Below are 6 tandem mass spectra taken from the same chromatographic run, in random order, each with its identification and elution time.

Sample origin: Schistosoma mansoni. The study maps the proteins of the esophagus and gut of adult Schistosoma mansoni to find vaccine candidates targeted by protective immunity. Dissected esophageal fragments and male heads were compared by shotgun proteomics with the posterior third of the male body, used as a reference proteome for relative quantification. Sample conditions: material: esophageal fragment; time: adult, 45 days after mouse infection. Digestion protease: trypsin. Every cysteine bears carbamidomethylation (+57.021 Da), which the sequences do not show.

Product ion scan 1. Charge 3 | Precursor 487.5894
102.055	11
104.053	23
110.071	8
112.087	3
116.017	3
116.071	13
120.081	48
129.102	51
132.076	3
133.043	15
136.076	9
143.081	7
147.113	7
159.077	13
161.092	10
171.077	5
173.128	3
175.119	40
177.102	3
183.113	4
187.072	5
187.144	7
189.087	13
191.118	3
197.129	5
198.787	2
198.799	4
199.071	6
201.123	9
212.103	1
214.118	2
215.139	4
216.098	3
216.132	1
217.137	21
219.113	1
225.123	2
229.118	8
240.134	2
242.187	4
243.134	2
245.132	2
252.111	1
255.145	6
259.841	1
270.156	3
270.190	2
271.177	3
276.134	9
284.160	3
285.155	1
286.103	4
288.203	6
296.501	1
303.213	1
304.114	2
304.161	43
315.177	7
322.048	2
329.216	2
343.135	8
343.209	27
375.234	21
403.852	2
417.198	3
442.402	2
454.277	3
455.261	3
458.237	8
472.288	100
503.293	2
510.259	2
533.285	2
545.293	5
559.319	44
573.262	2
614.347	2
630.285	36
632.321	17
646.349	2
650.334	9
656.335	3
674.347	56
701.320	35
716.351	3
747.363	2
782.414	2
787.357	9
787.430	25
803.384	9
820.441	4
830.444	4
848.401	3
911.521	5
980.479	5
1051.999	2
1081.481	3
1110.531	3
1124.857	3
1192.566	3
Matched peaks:
- 175.119: y1 +R
- 288.203: y2 +L
- 375.234: y3 +S
- 472.288: y4 +P
- 632.321: y5 +C
- 803.384: y7 +GN
- 242.187: b2 +LK
- 329.216: b3 +S
- 545.293: b5 +SE
- 270.190: y2-H2O
- 271.177: y2-NH3
- 454.277: y4-H2O
- 455.261: y4-NH3
- 285.155: int. LGN
- 286.103: int. SSE-H2O
- 304.114: int. SSE
- 417.198: int. SSEL
- 102.055: Imm-E
- 112.087: Imm-R-NH3
- 133.043: Imm-C(cam)
Best match: LKSSELGNCPSLR
ID confidence: confident
Elution time: 30.7 minutes

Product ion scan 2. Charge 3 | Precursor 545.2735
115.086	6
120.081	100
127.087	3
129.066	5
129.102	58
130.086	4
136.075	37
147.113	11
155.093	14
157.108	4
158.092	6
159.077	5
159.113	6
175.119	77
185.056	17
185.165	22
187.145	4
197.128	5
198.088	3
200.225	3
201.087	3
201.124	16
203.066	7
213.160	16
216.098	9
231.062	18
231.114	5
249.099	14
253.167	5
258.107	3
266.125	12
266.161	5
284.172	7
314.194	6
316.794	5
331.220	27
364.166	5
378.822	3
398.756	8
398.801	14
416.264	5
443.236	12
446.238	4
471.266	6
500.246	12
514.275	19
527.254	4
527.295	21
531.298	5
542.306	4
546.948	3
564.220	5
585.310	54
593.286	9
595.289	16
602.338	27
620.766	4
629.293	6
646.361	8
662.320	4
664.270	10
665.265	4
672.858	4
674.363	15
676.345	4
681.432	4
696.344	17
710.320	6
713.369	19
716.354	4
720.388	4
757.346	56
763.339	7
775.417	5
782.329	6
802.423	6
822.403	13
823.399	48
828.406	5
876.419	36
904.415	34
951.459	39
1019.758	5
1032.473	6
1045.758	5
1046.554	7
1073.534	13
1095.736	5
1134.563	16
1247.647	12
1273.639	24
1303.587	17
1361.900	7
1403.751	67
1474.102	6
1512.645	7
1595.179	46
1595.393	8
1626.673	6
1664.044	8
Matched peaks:
- 175.119: y1 +R
- 331.220: y2 +R
- 531.298: y4 +AE
- 602.338: y5 +A
- 1134.563: y9
- 1403.751: y11 +LR
- 231.062: b2 +DD
- 500.246: b4 +LR
- 629.293: b5 +E
- 757.346: b6 +Q
- 904.415: b7 +F
- 1032.473: b8 +Q
- 1303.587: b11 +AAE
- 157.108: y1-H2O
- 158.092: y1-NH3
- 314.194: y2-NH3
- 443.236: y3-NH3
- 514.275: y4-NH3
- 585.310: y5-NH3
- 713.369: y6-NH3
- 1273.639: y10-NH3
- 203.066: a2
- 876.419: a7
- 201.087: int. AE
- 258.107: int. EQ
- 527.295: int. LREQ
- 120.081: Imm-F
Best match: DDLREQFQAAERR
ID confidence: confident
Elution time: 35.3 minutes

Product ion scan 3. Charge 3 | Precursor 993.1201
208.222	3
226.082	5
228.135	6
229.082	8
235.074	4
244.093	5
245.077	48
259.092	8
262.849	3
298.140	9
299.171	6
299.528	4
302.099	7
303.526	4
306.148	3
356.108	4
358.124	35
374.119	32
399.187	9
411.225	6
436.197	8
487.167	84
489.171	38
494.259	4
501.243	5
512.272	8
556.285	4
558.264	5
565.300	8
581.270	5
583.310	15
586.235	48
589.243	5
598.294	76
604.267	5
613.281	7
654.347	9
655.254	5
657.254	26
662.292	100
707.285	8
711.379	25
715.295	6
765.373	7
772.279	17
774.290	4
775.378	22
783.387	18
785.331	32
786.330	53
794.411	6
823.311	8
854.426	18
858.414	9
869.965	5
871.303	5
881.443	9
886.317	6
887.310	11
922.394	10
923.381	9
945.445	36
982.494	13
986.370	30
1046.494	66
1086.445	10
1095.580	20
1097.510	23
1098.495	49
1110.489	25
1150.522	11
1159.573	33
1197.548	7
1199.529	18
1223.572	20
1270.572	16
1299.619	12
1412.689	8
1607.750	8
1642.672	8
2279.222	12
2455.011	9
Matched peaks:
- 436.197: y3 +NM(+15.99)R
- 662.292: y5 +PE
- 775.378: y6 +L
- 1110.489: y9 +TSM(+15.99)
- 1223.572: y10 +L
- 399.187: b4
- 512.272: b5 +L
- 583.310: b6 +A
- 654.347: b7 +A
- 783.387: b8 +E
- 854.426: b9 +A
- 1097.510: b11 +NE
- 501.243: y4-CH4SO
- 598.294: y5-CH4SO
- 711.379: y6-CH4SO
- 858.414: y7-CH4SO
- 945.445: y8-CH4SO
- 1046.494: y9-CH4SO
- 1159.573: y10-CH4SO
- 494.259: b5-H2O
- 565.300: b6-H2O
- 765.373: b8-H2O
- 1150.522: b12-H2O
- 298.140: int. PAE
- 302.099: int. ADD
- 411.225: int. PAEL
Best match: TPAELAAEANEADDENILTSM(+15.99)LPENM(+15.99)R
ID confidence: confident
Elution time: 61.3 minutes

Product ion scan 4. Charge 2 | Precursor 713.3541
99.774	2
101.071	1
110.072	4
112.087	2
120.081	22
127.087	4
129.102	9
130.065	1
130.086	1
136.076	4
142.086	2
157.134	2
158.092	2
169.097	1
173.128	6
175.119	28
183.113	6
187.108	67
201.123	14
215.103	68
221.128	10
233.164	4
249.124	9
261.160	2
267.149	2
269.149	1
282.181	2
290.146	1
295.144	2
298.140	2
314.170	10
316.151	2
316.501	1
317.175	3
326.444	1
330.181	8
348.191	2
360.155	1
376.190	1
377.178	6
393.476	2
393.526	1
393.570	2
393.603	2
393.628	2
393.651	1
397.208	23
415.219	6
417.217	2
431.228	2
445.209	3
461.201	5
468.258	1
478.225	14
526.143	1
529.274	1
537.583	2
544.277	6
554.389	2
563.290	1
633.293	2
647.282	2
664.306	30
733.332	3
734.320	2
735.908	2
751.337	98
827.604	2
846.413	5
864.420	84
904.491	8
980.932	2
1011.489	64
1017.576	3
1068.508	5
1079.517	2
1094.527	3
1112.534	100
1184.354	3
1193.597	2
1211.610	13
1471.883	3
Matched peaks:
- 175.119: y1 +R
- 290.146: y2 +D
- 377.178: y3 +S
- 478.225: y4 +T
- 664.306: y5 +W
- 751.337: y6 +S
- 864.420: y7 +L
- 1011.489: y8 +F
- 1112.534: y9 +T
- 1211.610: y10 +V
- 215.103: b2 +DV
- 314.170: b3 +V
- 415.219: b4 +T
- 158.092: y1-NH3
- 360.155: y3-NH3
- 461.201: y4-NH3
- 647.282: y5-NH3
- 733.332: y6-H2O
- 846.413: y7-H2O
- 1094.527: y9-H2O
- 1193.597: y10-H2O
- 397.208: b4-H2O
- 544.277: b5-H2O
- 187.108: a2
- 173.128: int. VT-CO
- 183.113: int. VT-H2O
- 201.123: int. VT
- 221.128: int. TF-CO
- 233.164: int. FL-CO
- 249.124: int. TF
- 261.160: int. FL
- 330.181: int. VTF-H2O
- 348.191: int. VTF
- 112.087: Imm-R-NH3
- 120.081: Imm-F
Best match: DVVTFLSWTSDR
ID confidence: confident
Elution time: 72.8 minutes

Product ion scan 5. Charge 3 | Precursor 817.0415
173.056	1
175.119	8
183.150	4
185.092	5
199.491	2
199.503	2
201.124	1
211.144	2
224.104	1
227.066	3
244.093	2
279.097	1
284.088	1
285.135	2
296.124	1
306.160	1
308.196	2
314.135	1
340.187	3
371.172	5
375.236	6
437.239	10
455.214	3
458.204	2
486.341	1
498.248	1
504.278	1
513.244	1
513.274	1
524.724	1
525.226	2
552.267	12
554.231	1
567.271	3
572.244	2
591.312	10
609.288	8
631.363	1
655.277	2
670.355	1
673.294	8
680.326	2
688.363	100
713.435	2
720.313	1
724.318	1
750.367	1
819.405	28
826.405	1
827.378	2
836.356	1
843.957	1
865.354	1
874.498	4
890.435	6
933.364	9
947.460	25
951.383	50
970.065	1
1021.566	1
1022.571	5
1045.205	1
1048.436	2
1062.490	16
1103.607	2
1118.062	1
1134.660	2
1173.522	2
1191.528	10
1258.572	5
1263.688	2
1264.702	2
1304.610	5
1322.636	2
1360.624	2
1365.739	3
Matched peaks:
- 175.119: y1 +R
- 375.236: y3 +SL
- 504.278: y4 +E
- 591.312: y5 +S
- 688.363: y6 +P
- 819.405: y7 +M
- 890.435: y8 +A
- 947.460: y9 +G
- 1062.490: y10 +D
- 1191.528: y11 +E
- 1304.610: y12 +L
- 185.092: b2 +SP
- 371.172: b3 +W
- 458.204: b4 +S
- 572.244: b5 +N
- 673.294: b6 +T
- 836.356: b7 +Y
- 951.383: b8 +D
- 1048.436: b9 +P
- 1258.572: b11 +PL
- 670.355: y6-H2O
- 1173.522: y11-H2O
- 554.231: b5-H2O
- 655.277: b6-H2O
- 933.364: b8-H2O
- 173.056: int. DG
- 183.150: int. PL-CO
- 201.124: int. SL
- 211.144: int. PL
- 244.093: int. DGA
- 279.097: int. YD
- 296.124: int. PSE-H2O
- 308.196: int. PPL
- 314.135: int. PSE
- 340.187: int. PLE
- 437.239: int. PPLE
- 455.214: int. PLED
- 552.267: int. PPLED
- 609.288: int. PPLEDG
Best match: SPWSNTYDPPLEDGAMPSESLR
ID confidence: confident
Elution time: 60.4 minutes

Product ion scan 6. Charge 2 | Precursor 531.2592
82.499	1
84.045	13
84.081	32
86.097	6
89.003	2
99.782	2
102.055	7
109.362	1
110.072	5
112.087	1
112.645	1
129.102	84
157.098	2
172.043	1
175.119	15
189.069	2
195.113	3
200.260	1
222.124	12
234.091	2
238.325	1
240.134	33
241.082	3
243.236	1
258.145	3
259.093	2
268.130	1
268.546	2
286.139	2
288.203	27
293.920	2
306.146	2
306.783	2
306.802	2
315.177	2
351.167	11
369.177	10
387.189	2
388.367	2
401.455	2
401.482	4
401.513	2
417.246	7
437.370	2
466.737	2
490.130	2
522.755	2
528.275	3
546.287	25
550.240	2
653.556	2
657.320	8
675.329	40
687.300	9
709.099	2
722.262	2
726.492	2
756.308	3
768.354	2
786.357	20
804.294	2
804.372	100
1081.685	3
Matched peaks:
- 175.119: y1 +R
- 288.203: y2 +I
- 417.246: y3 +E
- 546.287: y4 +E
- 675.329: y5 +E
- 804.372: y6 +E
- 466.737: y7++ +K
- 258.145: b2 +EK
- 387.189: b3 +E
- 528.275: y4-H2O
- 657.320: y5-H2O
- 786.357: y6-H2O
- 240.134: b2-H2O
- 369.177: b3-H2O
- 756.308: b6-H2O
- 102.055: a1
- 241.082: int. EE-H2O
- 259.093: int. EE
- 84.045: Imm-E-H2O
- 84.081: Imm-K-NH3
- 86.097: Imm-L/I
- 112.087: Imm-R-NH3
Best match: EKEEEEIR
ID confidence: confident
Elution time: 16.3 minutes